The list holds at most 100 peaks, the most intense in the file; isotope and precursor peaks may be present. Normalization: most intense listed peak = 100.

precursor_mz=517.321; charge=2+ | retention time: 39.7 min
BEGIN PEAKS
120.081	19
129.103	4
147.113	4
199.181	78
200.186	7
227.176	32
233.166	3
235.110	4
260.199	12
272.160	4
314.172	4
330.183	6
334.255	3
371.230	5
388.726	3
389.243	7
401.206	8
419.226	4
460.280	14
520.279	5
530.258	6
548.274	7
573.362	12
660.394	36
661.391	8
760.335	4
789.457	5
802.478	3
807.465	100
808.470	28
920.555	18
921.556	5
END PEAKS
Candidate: LLFSIAELK
Confidence in the match: confident
Elemental formula: C50H84N10O13
Matched intensity: 89%
Backbone bonds with an ion: 8 of 8
Source protein: siroheme decarboxylase (SAMN02745219_03073, A0A1M6L7M8)
Order taken from the database: none
Peak identities:
y1	147.11
y2	260.20
y3	389.24
y4	460.28
y5	573.36
y6	660.39
y7	807.47
y8	920.56
b2	227.18
y1-H2O	129.10
y3-H2O	371.23
y7-H2O	789.46
a2	199.18
int(FS)	235.11
int(SIA)	272.16
int(IAE)	314.17
int(SIAE)	401.21
immonium F	120.08
a2 isotope	200.19
y7 isotope	808.47
y8 isotope	921.56

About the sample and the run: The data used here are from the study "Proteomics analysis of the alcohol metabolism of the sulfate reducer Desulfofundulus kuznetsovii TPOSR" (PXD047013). Organism: Desulfofundulus sp. TPOSR. Recorded for this sample: strain: TPOSR (DSM 110707); genome: GCF_011393055.1; material: cells; treatment: lactate (20 mM) as electron donor; time: mid-exponential phase. Protein cleavage by trypsin. Spectra were acquired by HCD fragmentation; the instrument was Orbitrap Exploris 480.